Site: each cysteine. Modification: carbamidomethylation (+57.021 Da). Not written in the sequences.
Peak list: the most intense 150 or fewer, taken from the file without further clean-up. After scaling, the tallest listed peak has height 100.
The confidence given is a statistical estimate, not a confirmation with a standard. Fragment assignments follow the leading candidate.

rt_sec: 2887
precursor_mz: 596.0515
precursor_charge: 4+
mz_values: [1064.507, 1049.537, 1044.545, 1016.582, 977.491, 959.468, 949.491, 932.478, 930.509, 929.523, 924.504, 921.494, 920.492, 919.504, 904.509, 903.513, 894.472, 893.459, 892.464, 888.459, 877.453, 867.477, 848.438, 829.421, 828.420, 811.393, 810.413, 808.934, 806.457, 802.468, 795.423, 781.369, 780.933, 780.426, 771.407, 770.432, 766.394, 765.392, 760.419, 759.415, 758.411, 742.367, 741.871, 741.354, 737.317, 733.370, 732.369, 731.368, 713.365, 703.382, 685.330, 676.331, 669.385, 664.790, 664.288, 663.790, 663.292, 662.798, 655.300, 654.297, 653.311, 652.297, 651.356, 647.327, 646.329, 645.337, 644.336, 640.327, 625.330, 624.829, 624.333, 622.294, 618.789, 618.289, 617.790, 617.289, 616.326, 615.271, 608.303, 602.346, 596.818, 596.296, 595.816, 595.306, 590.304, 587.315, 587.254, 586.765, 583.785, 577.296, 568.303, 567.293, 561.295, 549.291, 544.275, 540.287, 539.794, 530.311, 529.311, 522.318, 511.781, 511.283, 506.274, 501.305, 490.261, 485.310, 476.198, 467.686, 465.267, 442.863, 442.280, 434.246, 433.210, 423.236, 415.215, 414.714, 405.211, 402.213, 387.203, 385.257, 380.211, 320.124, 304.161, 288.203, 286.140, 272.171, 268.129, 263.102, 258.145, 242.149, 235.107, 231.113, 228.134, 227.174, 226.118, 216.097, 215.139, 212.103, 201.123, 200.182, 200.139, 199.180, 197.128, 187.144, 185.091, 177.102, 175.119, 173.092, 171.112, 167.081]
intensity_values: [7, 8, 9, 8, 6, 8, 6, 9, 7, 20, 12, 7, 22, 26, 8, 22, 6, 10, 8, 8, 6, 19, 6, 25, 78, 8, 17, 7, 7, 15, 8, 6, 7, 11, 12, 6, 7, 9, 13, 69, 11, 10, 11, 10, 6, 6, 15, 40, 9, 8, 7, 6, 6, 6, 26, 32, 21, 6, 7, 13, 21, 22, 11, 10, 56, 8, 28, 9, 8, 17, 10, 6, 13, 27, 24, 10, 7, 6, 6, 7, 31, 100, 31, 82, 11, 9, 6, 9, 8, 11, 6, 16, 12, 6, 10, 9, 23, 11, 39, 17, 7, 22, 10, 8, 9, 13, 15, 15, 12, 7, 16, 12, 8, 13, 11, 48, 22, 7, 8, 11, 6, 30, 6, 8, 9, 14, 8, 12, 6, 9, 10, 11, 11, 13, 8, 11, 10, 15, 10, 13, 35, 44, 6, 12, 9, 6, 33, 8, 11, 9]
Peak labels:
175.119	y1
288.203	y2
385.257	y3
442.280	y4
529.311	y5
644.336	y6
731.368	y7
828.420	y8
414.714	y8++
171.112	b2
286.140	b3
622.294	b6
737.317	b7
433.210	b8++
713.365	b13++
741.871	b14++
810.413	y8-H2O
811.393	y8-NH3
590.304	y12-H2O++
268.129	b3-H2O
583.785	b11-H2O++
640.327	b12-H2O++
258.145	a3
226.118	GAP internal
415.215	y8++ isotope
530.311	y5 isotope
645.337	y6 isotope
732.369	y7 isotope
733.370	y7 2nd isotope
742.367	b14++ isotope
829.421	y8 isotope
Suggested sequence: LGDQHADKAFTIQGAPSDSGPLR [99%]
Monoisotopic mass: 2380.1771 Da; Explained intensity: 23%; Bonds covered: 15 of 22; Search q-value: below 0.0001; Protein match: Amphiphysin (AMPH, P49418); Taxon: Homo sapiens

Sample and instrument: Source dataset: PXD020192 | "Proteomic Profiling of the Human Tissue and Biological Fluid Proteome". The sample analysed here came from Homo sapiens. The sample: material: frontal cortex; clinical group: normal. The protease here was trypsin. The mass spectrometer used was Q Exactive HF, with HCD as the fragmentation method.